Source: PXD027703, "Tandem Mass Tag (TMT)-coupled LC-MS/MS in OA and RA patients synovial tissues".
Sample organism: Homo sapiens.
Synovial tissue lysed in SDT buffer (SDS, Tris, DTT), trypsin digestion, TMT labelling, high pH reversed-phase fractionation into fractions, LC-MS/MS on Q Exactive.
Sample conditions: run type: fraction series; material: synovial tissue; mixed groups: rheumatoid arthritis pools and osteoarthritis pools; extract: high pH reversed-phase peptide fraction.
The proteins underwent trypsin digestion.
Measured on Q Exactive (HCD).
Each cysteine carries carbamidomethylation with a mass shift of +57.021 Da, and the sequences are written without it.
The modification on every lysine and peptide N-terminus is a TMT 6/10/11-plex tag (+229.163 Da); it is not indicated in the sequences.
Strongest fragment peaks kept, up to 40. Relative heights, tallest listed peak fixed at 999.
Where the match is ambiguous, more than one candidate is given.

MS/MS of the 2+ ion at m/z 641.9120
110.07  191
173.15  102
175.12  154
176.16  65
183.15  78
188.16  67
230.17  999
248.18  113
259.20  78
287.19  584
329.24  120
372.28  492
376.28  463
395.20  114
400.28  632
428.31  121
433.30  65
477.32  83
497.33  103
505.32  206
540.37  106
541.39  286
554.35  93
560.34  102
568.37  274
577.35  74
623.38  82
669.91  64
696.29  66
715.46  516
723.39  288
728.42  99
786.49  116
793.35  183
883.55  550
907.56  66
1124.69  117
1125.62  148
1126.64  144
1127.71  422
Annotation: {"tag ion": 230.17, "b2": 400.28, "b1": 287.19, "y6": 883.55, "y4": 715.46, "a2": 372.28, "y1": 376.28, "b4": 568.37, "y2": 505.32, "y5": 786.49, "a4": 540.37, "b3": 497.33, "a1": 259.20}
Matches:
1. GLPAPIEK | 95%
PTMs: only the fixed ones; Chemical formula: C54[13C]8H105N11[15N]2O15; Bond coverage: 6 of 7; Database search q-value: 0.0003